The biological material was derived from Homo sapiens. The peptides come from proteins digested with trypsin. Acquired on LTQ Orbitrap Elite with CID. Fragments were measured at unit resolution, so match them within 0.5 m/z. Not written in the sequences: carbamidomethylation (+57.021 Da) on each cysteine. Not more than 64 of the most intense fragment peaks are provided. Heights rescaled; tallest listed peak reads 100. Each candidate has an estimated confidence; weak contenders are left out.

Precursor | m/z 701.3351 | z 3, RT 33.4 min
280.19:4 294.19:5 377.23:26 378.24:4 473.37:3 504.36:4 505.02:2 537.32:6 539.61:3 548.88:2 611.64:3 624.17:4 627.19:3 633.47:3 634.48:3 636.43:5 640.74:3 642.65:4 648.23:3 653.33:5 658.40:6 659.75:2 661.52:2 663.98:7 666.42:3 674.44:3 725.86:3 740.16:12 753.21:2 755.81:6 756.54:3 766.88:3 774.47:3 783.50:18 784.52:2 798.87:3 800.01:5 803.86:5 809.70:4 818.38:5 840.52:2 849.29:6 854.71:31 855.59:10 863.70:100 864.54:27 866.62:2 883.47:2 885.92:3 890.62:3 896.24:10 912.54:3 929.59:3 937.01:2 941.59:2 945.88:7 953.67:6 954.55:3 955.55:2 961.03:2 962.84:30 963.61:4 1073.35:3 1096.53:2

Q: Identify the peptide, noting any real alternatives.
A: GHVLFRPTVSQQQSCPTC (very strong, 99%)

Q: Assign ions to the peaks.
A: 280.19 = y2, 294.19 = b3, 377.23 = y3, 378.24 = y3 isotope, 504.36 = b9++, 624.17 = y5, 740.16 = b13++, 783.50 = b14++, 854.71 = b15-H2O++, 863.70 = b15++, 896.24 = y15-H2O++, 962.84 = b17++

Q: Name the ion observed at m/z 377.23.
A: For m/z 377.23, the assignment is y3: the last 3 residues (PTC), charge 1+.

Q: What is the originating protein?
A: Inter-alpha-trypsin inhibitor heavy chain H1 (ITIH1, P19827), residues 230 to 247.